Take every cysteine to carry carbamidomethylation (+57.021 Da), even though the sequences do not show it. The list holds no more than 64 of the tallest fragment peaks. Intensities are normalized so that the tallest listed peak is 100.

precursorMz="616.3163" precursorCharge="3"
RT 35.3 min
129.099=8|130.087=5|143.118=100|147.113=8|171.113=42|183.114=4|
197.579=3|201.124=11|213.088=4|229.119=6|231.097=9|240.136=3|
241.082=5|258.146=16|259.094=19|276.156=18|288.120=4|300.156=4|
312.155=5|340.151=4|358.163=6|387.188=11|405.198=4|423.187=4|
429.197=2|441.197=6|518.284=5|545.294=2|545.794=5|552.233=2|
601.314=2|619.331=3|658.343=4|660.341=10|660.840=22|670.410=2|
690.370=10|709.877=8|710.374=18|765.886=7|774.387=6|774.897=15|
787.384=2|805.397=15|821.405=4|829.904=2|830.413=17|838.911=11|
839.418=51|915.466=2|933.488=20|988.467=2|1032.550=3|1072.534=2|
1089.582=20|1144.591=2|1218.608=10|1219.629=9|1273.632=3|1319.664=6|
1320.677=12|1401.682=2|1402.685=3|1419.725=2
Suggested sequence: AVEEVTEGVKDATLEEK
Estimated confidence: 99%
Elemental formula: C78H131N19O32
Theoretical neutral mass: 1845.9208 Da
Intensity explained: 70%
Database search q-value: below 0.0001
Peak labels:
m/z 130.087: y1-NH3
m/z 143.118: a2
m/z 147.113: y1
m/z 171.113: b2
m/z 183.114: internal-VT-H2O
m/z 201.124: internal-VT
m/z 213.088: internal-TE-H2O
m/z 229.119: internal-VE
m/z 231.097: internal-TE
m/z 241.082: internal-EE-H2O
m/z 258.146: y2-H2O
m/z 259.094: internal-EE
m/z 276.156: y2
m/z 288.120: internal-TEG
m/z 300.156: b3
m/z 340.151: internal-VEE-H2O
m/z 358.163: internal-VEE
m/z 387.188: y3-H2O
m/z 405.198: y3
m/z 429.197: b4
m/z 518.284: y4
m/z 545.294: y10²⁺
m/z 601.314: y5-H2O
m/z 619.331: y5
m/z 660.341: y12²⁺
m/z 690.370: y6
m/z 709.877: y13²⁺
m/z 765.886: y14-NH3²⁺
m/z 774.387: y14²⁺
m/z 787.384: y7-H2O
m/z 805.397: y7
m/z 829.904: y15-H2O²⁺
m/z 830.413: y15-NH3²⁺
m/z 838.911: y15²⁺
m/z 915.466: y8-H2O
m/z 933.488: y8
m/z 1032.550: y9
m/z 1089.582: y10
m/z 1218.608: y11
m/z 1319.664: y12

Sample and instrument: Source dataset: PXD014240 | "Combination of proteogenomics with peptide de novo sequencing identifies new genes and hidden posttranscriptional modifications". This sample is of Sordaria macrospora origin. The sample: strain: R19027 (wild type); genotype: wild type; genome: PRJNA391581; material: mycelium; time: 7 days; medium: BMM liquid medium; method: trypsin digestion, pH 8. The protease here was trypsin.